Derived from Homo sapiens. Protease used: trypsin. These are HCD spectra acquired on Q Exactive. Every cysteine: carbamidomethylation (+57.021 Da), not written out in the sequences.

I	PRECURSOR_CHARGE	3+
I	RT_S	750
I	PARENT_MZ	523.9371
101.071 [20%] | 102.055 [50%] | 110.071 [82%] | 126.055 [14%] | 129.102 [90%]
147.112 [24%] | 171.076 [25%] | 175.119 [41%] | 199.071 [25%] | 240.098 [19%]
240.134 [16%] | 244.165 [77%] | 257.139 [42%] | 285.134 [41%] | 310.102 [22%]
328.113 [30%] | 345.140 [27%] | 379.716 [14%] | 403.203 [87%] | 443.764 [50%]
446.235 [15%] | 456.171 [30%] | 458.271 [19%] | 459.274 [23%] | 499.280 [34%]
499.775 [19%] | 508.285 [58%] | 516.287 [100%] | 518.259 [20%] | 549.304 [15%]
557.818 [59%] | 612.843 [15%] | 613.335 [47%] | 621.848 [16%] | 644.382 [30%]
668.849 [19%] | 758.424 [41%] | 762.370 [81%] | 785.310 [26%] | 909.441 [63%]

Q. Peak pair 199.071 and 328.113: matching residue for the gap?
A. The distance between the peaks is 129.042, which fits the residue mass of glutamate (E), 129.043.

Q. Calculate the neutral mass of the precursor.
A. It is 1568.789 Da, since (m/z − 1.00728) × 3 gives that value.

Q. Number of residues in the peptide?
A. Its length is 13 residues.

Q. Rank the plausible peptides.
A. [-17.0265]-QSEQVEKNKINNR
Confidence in the match: 0.99
Other possibilities: none found

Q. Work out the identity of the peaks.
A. y4 (516.287), y3 (403.203), y9 2+ (557.818), y8 2+ (508.285), y7 2+ (443.764), Imm-E (102.055), y10-NH3 2+ (613.335), y1 (175.119), y6 (758.424), y8-H2O 2+ (499.280), b4 (456.171), b3 (328.113), y5 (644.382), internal SEQ (345.140), b2 (199.071), a2 (171.076), b3-H2O (310.102), p-NH3 3+ (518.259), Imm-Q (101.071), y8-NH3 2+ (499.775), y10 2+ (621.848), y10-H2O 2+ (612.843), y9-NH3 2+ (549.304), y6 2+ (379.716)

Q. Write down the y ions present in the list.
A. y1, y3, y4, y5, y6, y7, y8, y9 and y10.

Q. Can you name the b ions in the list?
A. b2, b3 and b4.

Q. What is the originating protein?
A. Clathrin light chain B (CLTB, P09497), residues 143 to 155.

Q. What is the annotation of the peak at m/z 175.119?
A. That peak, m/z 175.119, is y1: the last residue (R), charge 1+.